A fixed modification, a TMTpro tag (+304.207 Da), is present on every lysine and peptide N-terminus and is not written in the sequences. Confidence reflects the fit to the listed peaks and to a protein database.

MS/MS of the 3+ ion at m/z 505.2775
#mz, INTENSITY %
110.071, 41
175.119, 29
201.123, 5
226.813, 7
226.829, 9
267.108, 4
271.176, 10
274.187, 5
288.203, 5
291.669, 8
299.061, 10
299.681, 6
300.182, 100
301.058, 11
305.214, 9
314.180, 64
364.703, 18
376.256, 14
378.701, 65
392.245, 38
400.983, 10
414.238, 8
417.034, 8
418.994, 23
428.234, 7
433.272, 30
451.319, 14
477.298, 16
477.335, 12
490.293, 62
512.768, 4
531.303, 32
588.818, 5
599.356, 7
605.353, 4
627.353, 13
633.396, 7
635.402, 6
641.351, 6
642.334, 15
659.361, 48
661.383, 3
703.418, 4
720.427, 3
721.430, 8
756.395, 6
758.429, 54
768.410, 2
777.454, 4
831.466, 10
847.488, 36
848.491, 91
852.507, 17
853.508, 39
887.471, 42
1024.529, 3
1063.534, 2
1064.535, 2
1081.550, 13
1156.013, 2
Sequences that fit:
1. QGHEVQGWLR 99%
Modifications: only the fixed ones; Chemical formula: C61[13C]7H105N19[15N]2O18; Calculated monoisotopic mass: 1512.8122 Da; Precursor mass error: -1.0 ppm; Matched intensity: 50%; Backbone bonds with an ion: 8 of 9; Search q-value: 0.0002
Explained peaks: immonium H = 110.071; y1 = 175.119; int. HE = 267.108; y2-NH3 = 271.176; y2 = 288.203; whole tag = 305.214; b3 2+ = 314.180; b4 2+ = 378.701; b5 2+ = 428.234; b1 = 433.272; b2 = 490.293; y8 2+ = 512.768; y4 = 531.303; a3 = 599.356; b3 = 627.353; y5-NH3 = 642.334; y5 = 659.361; b4 = 756.395; y6 = 758.429; y7 = 887.471; y8 = 1024.529; y9-H2O = 1063.534; y9-H2O isotope = 1064.535; y9 = 1081.550

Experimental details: The digesting enzyme was trypsin. MS/MS acquired on Orbitrap Fusion Lumos.